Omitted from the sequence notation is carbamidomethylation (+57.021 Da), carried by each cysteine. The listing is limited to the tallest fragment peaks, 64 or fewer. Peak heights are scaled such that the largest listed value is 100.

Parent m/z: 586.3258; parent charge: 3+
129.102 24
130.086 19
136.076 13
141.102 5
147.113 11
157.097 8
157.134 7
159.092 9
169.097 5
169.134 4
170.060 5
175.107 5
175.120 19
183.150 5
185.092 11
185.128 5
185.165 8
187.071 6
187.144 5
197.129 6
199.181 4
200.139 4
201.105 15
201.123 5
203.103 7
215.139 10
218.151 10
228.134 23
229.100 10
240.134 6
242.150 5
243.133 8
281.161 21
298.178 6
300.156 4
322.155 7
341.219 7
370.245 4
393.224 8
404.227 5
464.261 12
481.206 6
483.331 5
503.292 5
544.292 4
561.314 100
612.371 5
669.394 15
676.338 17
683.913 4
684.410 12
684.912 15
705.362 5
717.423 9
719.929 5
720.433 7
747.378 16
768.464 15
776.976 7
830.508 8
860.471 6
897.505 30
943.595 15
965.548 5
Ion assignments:
  175.120 y1 +R
  393.224 y3 +AF
  464.261 y4 +A
  561.314 y5 +P
  281.161 y5 2+
  676.338 y6 +D
  747.378 y7 +A
  860.471 y8 +L
  200.139 b2 +KA
  370.245 b4 +GL
  483.331 b5 +I
  612.371 b6 +E
  669.394 b7 +G
  768.464 b8 +V
  897.505 b9 +E
  544.292 y5-NH3
  240.134 b3-NH3
  298.178 b6-NH3 2+
  129.102 int(GV-CO)
  141.102 int(PA-CO)
  157.097 int(GV)
  157.134 int(LA-CO)
  169.097 int(PA)
  185.128 int(LA)
  187.071 int(EG)
  215.139 int(IE-CO)
  242.150 int(AGL)
  243.133 int(IE)
  300.156 int(IEG)
Sequence: KAGLIEGVELADPAAFR
Match confidence: high, 99%
Mods: none | Formula: C79H129N21O24 | Theoretical neutral mass: 1755.9519 Da | Precursor error: +2.1 ppm | Bonds covered: 13 of 16 | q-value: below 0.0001
Further peaks fit a co-eluting peptide: VQLLTLVGATR, charge 2, m/z 585.86; its peaks: b2 228.134, b3 341.219, y4 404.227, y5 503.292, y7 717.423, y8 830.508, y9 943.595

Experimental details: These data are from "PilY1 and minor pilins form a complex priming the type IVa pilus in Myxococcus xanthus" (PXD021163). Source organism: Myxococcus xanthus DK 1622. The sample: strain: DK1622 derivative. Proteins were cut into peptides with trypsin. Run on Q Exactive.